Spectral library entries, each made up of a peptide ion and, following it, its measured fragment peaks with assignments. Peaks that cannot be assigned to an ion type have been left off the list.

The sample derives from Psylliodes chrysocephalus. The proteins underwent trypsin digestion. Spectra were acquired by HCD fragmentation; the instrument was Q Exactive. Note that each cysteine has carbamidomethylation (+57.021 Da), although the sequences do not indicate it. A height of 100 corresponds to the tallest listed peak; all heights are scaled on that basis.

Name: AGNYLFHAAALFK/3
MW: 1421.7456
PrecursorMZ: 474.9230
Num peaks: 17
101.071 27 a(2)+
110.072 40 imm(H)
120.081 100 imm(F)
129.066 33 b(2)+
129.102 63 y(1)-H2O+
130.086 27 y(1)-NH3+
136.076 60 imm(Y)
147.113 54 y(1)+
214.119 43 internal-AAA
294.182 25 y(2)+
335.134 19 internal-GNY
379.224 22 y(7)++
452.757 22 y(8)++
509.300 17 y(9)++
620.379 25 y(6)+
757.441 17 y(7)+
904.501 19 y(8)+
Confidence: near certain, 99%

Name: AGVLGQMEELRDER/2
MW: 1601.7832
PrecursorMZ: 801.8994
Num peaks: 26
175.119 18 y(1)+
228.135 11 b(3)+
243.134 1 internal-EL
286.149 2 y(2)-H2O+
287.135 1 y(2)-NH3+
299.171 1 internal-LGQ
304.161 100 y(2)+
313.224 2 a(4)+
341.219 2 b(4)+
419.189 4 y(3)+
446.170 1 internal-GQME
526.299 1 b(6)+
631.792 1 y(10)++
679.824 1 y(11)-NH3++
766.375 1 y(13)++
792.897 7 p-H2O++
793.388 12 p-NH3++
817.422 3 y(6)+
915.430 1 b(9)+
929.431 3 y(7)-NH3+
1060.470 4 y(8)-NH3+
1184.604 3 b(11)+
1245.556 8 y(10)-NH3+
1262.569 1 y(10)+
1299.636 57 b(12)+
1428.683 6 b(13)+
Confidence: near certain, 98%

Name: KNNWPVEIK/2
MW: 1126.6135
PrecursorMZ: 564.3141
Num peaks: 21
84.081 73 imm(K-NH3)
86.097 61 imm(L/I)
101.108 11 a(1)+
102.055 10 imm(E)
129.102 100 y(1)-H2O+
130.086 23 y(1)-NH3+
147.113 60 y(1)+
159.091 22 imm(W)
226.119 9 b(2)-NH3+
260.197 55 y(2)+
320.662 9 b(5)++
326.170 19 internal-PVE
389.238 12 y(3)+
526.243 11 b(4)-NH3+
555.804 22 p-NH3++
585.361 47 y(5)+
771.441 12 y(6)+
851.399 11 b(7)-NH3+
868.434 24 b(7)+
885.476 14 y(7)+
999.526 23 y(8)+
Confidence: near certain, 99%

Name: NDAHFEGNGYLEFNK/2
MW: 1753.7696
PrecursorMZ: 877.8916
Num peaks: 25
129.103 100 y(1)-H2O+
130.086 31 y(1)-NH3+
136.075 32 imm(Y)
147.112 59 y(1)+
209.104 13 internal-AH
230.077 40 b(2)+
244.129 30 y(2)-NH3+
261.155 78 y(2)+
408.222 85 y(3)+
410.176 41 a(4)+
438.174 91 b(4)+
537.268 47 y(4)+
557.245 14 a(5)+
585.242 40 b(5)+
632.344 20 y(5)-H2O+
714.274 26 b(6)+
727.841 65 y(12)++
763.351 44 y(13)++
869.378 47 p-NH3++
942.364 16 b(9)+
1041.499 54 y(9)+
1105.427 38 b(10)+
1170.531 54 y(10)+
1317.605 83 y(11)+
1347.553 41 b(12)+
Confidence: near certain, 99%